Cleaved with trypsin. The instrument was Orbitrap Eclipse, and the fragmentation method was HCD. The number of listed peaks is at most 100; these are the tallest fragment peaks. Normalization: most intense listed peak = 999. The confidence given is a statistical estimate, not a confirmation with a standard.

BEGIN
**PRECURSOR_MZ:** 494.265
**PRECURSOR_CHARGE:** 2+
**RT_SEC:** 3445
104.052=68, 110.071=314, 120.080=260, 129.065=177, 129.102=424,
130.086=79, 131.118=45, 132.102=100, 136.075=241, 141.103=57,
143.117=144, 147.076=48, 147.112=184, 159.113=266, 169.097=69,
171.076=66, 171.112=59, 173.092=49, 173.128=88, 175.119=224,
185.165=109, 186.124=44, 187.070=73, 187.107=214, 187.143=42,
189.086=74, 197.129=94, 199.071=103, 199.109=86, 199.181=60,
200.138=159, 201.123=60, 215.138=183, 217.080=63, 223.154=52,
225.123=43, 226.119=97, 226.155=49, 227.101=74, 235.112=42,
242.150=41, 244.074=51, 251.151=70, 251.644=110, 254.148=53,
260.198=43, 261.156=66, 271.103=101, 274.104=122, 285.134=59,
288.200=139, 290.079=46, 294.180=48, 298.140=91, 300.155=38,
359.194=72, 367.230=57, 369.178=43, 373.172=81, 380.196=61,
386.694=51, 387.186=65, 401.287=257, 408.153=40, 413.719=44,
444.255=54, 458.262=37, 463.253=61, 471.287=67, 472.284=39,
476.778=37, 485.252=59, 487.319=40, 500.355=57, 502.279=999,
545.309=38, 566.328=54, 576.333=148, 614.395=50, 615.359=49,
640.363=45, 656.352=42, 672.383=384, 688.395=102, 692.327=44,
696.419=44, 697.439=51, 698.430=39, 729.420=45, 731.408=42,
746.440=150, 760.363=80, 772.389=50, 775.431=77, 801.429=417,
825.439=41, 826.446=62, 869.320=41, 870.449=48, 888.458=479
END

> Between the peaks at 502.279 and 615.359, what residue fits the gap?
The observed gap, 113.080, agrees with the residue mass of leucine or isoleucine (L/I), 113.084.

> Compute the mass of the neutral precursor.
986.515 Da, the result of (m/z minus 1.00728) times 2.

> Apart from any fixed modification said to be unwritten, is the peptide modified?
No modifications to list.

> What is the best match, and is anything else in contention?
VSEGIPVMR (very high, 99%)

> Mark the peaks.
502.279 → y4
888.458 → y8
801.429 → y7
672.383 → y6
159.113 → a2
175.119 → y1
187.107 → b2
274.104 → int(SEG)
251.644 → y4++
298.140 → b3-H2O
373.172 → b4
169.097 → b2-H2O
104.052 → M immonium
387.186 → int(SEGI)
485.252 → y4-NH3
367.230 → int(GIPV)
615.359 → y5
870.449 → y8-H2O
300.155 → int(EGI)
Probable second peptide in the scan: MKYDESDNVLIR (3+), giving y2 288.200, y3 401.287, y4 500.355, y5 614.395, y6 729.420